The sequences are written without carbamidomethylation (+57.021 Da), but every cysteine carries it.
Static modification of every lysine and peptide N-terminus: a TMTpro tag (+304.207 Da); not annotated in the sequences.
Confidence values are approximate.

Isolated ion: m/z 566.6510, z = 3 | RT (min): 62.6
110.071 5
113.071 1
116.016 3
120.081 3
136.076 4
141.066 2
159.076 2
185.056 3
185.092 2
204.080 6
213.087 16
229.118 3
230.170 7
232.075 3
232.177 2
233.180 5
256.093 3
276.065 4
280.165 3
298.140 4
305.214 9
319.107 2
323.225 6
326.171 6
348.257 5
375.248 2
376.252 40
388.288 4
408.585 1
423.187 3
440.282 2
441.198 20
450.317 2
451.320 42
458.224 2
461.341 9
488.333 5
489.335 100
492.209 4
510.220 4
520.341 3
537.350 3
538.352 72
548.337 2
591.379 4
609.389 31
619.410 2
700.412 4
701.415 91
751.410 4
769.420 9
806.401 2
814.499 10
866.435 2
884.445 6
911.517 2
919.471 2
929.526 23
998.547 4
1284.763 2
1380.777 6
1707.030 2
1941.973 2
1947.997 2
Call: AIPDLDCASK
Probability correct: 0.99
Calculated mass: 1696.9315 Da | Error: -0.2 ppm | Intensity explained: 83% | Backbone bonds with an ion: 8 of 9 | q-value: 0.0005 | Organism: Rattus norvegicus | Precursor neutral mass: 1696.931 Da | Stretches of unproven order: P3-D4
Annotated peaks: 141.066 int AS-H2O; 159.076 int AS; 185.092 int PD-CO; 204.080 int CA-CO; 213.087 int PD; 229.118 int DL; 232.075 int CA; 276.065 int DC; 305.214 whole tag; 319.107 int CAS; 326.171 int IPD; 348.257 a1; 376.252 b1; 441.198 int PDLD; 451.320 y1; 461.341 a2; 489.335 b2; 520.341 y2-H2O; 538.352 y2; 591.379 y3-H2O; 609.389 y3; 701.415 b4; 751.410 y4-H2O; 769.420 y4; 814.499 b5; 866.435 y5-H2O; 884.445 y5; 911.517 b6-H2O; 929.526 b6

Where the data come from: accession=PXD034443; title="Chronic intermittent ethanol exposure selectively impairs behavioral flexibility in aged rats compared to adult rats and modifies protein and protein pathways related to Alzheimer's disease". The analysed material came from Rattus norvegicus. Digest: trypsin. Acquisition instrument: Q Exactive HF.